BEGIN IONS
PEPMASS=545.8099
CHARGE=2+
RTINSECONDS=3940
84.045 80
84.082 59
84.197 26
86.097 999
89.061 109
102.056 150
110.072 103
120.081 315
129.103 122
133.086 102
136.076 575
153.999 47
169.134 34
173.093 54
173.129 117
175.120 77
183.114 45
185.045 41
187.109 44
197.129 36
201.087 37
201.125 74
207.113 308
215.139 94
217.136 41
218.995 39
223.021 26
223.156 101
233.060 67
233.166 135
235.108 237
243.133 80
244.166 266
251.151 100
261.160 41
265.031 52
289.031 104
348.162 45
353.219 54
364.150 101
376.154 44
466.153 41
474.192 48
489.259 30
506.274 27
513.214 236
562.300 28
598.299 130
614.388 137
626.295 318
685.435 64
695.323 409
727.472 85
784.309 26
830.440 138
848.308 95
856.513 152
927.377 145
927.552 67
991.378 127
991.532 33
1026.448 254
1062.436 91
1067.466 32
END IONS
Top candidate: YAELGVTIPK (98%)
PTMs: none | Elemental formula: C51H83N11O15 | Mass error: -1.6 ppm | Protein: Large neutral amino acids transporter small subunit 2 (SLC7A8, Q9UHI5) | Residues: 93-102 | Taxon: Homo sapiens | Precursor neutral mass: 1089.605 Da
What each peak is: 84.045 -> immonium E-H2O, 84.082 -> immonium K-NH3, 86.097 -> immonium L/I, 102.056 -> immonium E, 129.103 -> y1-H2O, 136.076 -> immonium Y, 207.113 -> a2, 235.108 -> b2, 244.166 -> y2, 364.150 -> b3, 614.388 -> y6, 727.472 -> y7, 856.513 -> y8, 927.552 -> y9

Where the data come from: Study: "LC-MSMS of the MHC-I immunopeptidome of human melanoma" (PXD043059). The sample was obtained from Homo sapiens. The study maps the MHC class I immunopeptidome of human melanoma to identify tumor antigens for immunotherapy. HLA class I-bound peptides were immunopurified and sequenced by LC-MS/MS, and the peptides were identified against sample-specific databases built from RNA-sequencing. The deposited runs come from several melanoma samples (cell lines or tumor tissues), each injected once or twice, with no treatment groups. Take into account that no protease digestion was applied to these peptides. Acquisition instrument: orbitrap.